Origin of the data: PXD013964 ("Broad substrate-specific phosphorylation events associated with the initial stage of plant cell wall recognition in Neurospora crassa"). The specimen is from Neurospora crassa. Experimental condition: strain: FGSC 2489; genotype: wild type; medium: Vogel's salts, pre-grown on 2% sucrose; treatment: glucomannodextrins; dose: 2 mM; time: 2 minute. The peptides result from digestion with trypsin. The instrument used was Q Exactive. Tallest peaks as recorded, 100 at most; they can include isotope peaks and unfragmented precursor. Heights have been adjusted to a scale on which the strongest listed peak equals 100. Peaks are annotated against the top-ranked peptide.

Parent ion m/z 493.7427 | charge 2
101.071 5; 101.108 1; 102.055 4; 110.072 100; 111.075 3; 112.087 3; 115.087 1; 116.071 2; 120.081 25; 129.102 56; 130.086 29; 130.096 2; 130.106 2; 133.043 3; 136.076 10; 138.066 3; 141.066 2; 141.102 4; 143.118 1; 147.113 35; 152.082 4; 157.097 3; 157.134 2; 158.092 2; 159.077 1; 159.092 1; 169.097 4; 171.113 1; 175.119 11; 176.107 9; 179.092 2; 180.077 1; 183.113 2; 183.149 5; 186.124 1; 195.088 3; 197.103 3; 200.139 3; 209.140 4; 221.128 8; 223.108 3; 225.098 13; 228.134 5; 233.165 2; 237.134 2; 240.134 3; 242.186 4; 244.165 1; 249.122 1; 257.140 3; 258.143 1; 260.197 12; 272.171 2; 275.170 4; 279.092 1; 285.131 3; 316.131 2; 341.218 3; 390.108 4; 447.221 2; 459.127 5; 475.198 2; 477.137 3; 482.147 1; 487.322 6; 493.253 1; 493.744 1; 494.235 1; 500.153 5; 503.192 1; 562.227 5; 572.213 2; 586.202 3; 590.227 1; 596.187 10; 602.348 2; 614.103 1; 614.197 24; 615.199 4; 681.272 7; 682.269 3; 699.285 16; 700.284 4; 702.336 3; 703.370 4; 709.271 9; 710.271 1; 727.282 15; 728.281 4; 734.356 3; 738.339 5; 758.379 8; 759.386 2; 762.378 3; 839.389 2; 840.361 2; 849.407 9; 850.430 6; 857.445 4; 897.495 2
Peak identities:
- 101.108: imm. K
- 110.072: imm. H
- 111.075: imm. H isotope
- 129.102: y1-H2O
- 130.086: y1-NH3
- 130.106: y1-H2O isotope
- 133.043: imm. C(cam)
- 143.118: GI-CO internal
- 147.113: y1
- 171.113: GI internal
- 197.103: a2
- 225.098: b2
- 228.134: GGI internal
- 242.186: y2-H2O
- 244.165: y5++
- 260.197: y2
- 279.092: b5++
- 341.218: GGIL internal
- 390.108: C(cam)DGG internal
- 482.147: b4-H2O
- 487.322: y5
- 500.153: b4
- 586.202: a6
- 596.187: b6-H2O
- 602.348: y6
- 614.197: b6
- 615.199: b6 isotope
- 699.285: a7
- 700.284: a7 isotope
- 709.271: b7-H2O
- 710.271: b7-H2O isotope
- 727.282: b7
- 728.281: b7 isotope
- 762.378: y7
- 840.361: b8
- 849.407: y8
Peptide call: HSC(cam)DGGILK
Confidence: very strong
Alternative assignments: none in contention
Chemical formula: C40H67N13O14S | Calculated mass: 985.4651 Da | Error: +5.8 ppm | Bond coverage: 8 of 8 | From protein: Glutamate synthase [NADH] (en(am)-2, V5IN94) | Residues: 776-784 | Neutral mass: 985.471 Da